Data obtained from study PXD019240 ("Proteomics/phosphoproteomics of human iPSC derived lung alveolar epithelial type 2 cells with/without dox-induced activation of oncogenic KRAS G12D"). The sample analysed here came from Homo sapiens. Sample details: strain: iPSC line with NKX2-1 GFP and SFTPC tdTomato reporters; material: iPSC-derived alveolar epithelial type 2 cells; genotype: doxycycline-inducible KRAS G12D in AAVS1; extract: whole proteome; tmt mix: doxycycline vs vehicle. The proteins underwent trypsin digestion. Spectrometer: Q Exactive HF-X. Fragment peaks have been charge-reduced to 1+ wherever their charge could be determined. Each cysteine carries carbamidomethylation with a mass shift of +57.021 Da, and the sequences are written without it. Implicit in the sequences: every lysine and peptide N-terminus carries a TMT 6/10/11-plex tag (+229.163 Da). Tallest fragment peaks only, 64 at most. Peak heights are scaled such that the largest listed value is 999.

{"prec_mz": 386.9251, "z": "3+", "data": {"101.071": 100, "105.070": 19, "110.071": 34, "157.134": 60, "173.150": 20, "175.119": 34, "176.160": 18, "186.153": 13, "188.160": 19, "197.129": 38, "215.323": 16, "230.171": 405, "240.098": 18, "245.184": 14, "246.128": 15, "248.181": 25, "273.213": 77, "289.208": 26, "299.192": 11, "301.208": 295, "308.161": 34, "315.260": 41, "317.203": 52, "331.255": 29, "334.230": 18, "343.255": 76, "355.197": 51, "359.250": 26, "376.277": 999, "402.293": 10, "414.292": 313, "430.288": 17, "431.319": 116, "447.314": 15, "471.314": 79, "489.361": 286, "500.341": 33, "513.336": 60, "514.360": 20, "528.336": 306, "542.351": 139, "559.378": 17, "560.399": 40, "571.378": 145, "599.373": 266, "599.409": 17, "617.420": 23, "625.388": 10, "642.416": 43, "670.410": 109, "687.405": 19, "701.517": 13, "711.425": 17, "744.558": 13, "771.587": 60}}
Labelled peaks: 230.171 (whole tag) | 245.184 (y2++) | 315.260 (a1) | 343.255 (b1) | 359.250 (y1-NH3) | 376.277 (y1) | 414.292 (b2) | 471.314 (b3) | 489.361 (y2) | 500.341 (a4) | 528.336 (b4) | 560.399 (y3) | 571.378 (a5) | 599.373 (b5) | 642.416 (a6) | 670.410 (b6)
ID: LAGGAAIK
Certainty: 99%
Precursor mass error: -0.3 ppm
Share of listed intensity explained: 67%
Bond coverage: 7 of 7
Source protein: Heterogeneous nuclear ribonucleoprotein D-like (HNRNPDL, O14979)
Taxon: Homo sapiens
Neutral mass: 1157.753 Da